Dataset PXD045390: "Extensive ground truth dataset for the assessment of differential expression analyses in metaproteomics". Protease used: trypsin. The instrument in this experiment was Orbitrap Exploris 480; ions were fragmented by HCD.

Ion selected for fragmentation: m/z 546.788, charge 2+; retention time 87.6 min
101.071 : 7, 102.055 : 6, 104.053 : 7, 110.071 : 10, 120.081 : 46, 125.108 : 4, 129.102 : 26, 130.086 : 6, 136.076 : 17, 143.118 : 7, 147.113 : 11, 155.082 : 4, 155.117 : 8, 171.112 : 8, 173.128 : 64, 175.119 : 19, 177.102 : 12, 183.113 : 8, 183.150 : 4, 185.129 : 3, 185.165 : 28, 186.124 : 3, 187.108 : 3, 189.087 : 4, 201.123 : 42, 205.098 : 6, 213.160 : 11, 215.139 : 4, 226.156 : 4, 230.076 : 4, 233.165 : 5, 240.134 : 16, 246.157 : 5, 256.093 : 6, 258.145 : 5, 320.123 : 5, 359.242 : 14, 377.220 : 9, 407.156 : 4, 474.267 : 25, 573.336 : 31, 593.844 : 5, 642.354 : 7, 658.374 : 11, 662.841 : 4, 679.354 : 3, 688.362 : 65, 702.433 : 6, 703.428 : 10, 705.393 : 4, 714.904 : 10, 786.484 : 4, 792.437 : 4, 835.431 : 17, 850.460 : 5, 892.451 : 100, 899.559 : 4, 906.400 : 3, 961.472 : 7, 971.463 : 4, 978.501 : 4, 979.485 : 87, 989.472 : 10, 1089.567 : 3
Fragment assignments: 892.451 is y8; 979.485 is y9; 688.362 is y6; 173.128 is a2; 120.081 is immonium F; 201.123 is b2; 573.336 is y5; 474.267 is y4; 175.119 is y1; 835.431 is y7; 240.134 is b3-H2O; 359.242 is y3; 177.102 is int GF-CO; 183.113 is b2-H2O; 961.472 is y9-H2O; 205.098 is int GF; 258.145 is b3; 320.123 is int GFD; 246.157 is y2; 407.156 is int SGFD; 185.129 is int LA
First choice: LSGFDVDLAR
Match confidence: firm, 99%
Mods: none | Molecular formula: C48H77N13O16 | Intensity explained: 66% | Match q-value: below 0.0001